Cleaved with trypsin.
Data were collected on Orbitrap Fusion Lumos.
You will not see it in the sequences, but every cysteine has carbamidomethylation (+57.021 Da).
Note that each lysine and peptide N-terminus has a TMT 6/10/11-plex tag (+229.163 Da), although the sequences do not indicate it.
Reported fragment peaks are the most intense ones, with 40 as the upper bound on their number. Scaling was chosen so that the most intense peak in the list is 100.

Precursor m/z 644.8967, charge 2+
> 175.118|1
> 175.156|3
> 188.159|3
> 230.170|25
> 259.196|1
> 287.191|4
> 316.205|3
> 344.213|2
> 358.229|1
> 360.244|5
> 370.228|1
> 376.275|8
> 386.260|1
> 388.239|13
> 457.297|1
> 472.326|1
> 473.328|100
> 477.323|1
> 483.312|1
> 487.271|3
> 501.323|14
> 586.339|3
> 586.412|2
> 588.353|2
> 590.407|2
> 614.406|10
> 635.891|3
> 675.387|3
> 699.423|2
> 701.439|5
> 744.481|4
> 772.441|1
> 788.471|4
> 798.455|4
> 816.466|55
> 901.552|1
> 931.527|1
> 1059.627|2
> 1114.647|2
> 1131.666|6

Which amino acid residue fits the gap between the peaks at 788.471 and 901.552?
The gap amounts to 113.081; the matching residue is leucine or isoleucine (L/I) at residue mass 113.084.

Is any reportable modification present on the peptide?
No, none.

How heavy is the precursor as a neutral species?
From (m/z − 1.00728) × 2 we get 1287.779 Da.

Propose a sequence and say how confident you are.
GTILSDPK, probability 99%

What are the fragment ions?
473.328 y2; 816.466 b6; 230.170 cleaved tag; 501.323 b3; 388.239 b2; 614.406 b4; 376.275 y1; 701.439 b5; 360.244 a2; 788.471 y5; 287.191 b1; 798.455 b6-H2O; 675.387 y4; 635.891 precursor-H2O++; 586.412 a4; 588.353 y3; 901.552 y6; 370.228 b2-H2O; 259.196 a1; 483.312 b3-H2O